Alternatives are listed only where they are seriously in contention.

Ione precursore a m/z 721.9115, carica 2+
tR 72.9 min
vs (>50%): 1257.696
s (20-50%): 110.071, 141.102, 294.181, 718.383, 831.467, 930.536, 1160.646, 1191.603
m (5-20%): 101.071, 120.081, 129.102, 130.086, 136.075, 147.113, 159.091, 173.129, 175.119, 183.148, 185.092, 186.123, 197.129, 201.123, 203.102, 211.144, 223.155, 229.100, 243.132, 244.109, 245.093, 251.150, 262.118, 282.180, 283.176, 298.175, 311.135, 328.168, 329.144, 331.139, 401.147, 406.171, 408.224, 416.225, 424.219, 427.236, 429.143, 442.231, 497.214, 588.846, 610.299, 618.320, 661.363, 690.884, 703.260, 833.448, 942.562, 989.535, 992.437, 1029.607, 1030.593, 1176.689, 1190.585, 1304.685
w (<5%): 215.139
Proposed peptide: (cam)-KPMVVLGSSALQR [low, 50%]; alternatively K(cam)PMVVLGSSALQR [low, 40%]
Protein: NADH-ubiquinone oxidoreductase 75 kDa subunit, mitochondrial (Ndufs1, Q91VD9)
Location: 471-483
Taxon: Mus musculus
Observed mass: 1441.808 Da
Peak annotations (first sequence): y1 175.119; y6 661.363; y7 718.383; y8 831.467; y9 930.536; y10 1029.607; y11 1160.646; y12 1257.696; b1 186.123; b2 283.176; int. PMV 328.168; int. PMVV 427.236; Q immonium 101.071

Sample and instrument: The sample was prepared from Mus musculus. Sample conditions: genotype: wild type. Peptides were produced with trypsin as the protease. Fragmentation was carried out by HCD, with Q Exactive Plus as the instrument.